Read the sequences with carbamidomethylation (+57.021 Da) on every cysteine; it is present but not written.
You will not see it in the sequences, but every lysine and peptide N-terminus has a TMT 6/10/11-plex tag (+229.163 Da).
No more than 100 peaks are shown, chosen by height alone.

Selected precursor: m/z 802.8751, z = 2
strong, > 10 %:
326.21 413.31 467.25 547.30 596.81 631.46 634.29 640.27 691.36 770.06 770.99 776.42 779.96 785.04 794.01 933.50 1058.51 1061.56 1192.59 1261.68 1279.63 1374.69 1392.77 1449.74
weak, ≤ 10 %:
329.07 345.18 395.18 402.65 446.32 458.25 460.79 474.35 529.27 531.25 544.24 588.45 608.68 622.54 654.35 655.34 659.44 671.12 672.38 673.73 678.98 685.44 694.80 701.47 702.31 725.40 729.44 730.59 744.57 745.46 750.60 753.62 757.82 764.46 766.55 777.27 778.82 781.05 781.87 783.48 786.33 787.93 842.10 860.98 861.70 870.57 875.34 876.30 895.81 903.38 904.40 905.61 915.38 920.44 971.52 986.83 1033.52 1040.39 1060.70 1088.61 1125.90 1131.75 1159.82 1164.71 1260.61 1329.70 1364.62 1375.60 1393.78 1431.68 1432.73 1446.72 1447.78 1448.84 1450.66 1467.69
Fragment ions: 326.21 (y3+) | 413.31 (y4+) | 544.24 (y5+) | 672.38 (y6+) | 971.52 (y9+) | 1058.51 (y10+) | 1260.61 (y12+) | 345.18 (b1+) | 547.30 (b3+) | 634.29 (b4+) | 691.36 (b5+) | 933.50 (b7+) | 1061.56 (b8+) | 1192.59 (b9+) | 1279.63 (b10+) | 1392.77 (b11+) | 1449.74 (b12+) | 654.35 (y6-H2O+) | 655.34 (y6-NH3+) | 783.48 (y7-H2O+) | 529.27 (b3-H2O+) | 786.33 (b6-H2O+) | 915.38 (b7-H2O+) | 1261.68 (b10-H2O+) | 1374.69 (b11-H2O+) | 1431.68 (b12-H2O+) | 776.42 (a6+) | 1033.52 (a8+) | 794.01 (parent-H2O++) | 1393.78 (b11+ M+1) | 1450.66 (b12+ M+1)
Suggested sequence: DSDSGLEQMSIGH (high)
Mods: only the fixed ones; Molecular formula: C62[13C]4H106N17[15N]O26S; Theoretical neutral mass: 1603.7351 Da; Error: +0.3 ppm; Bond coverage: 10 of 12; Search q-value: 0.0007; From protein: Myeloid leukemia factor 2 (MLF2, Q15773); Residues: 143-155; Taxon: Homo sapiens; Peptide ends: one end was not made by the enzyme

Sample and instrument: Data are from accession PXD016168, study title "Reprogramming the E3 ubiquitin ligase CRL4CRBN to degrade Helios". The sample originates from Homo sapiens. Conditions of this sample: run type: fraction series; strain: Jurkat; material: cells; health: T-cell acute lymphoblastic leukemia cell line; time: 4 hours; tmt channels: vehicle (DMSO) x3, ALV1 1 µM, ALV2 1 µM; fraction: 14. Digestion was done with trypsin. How were the spectra acquired? On Orbitrap Fusion Lumos, using CID. Fragments were measured at unit resolution, so match them within 0.5 m/z.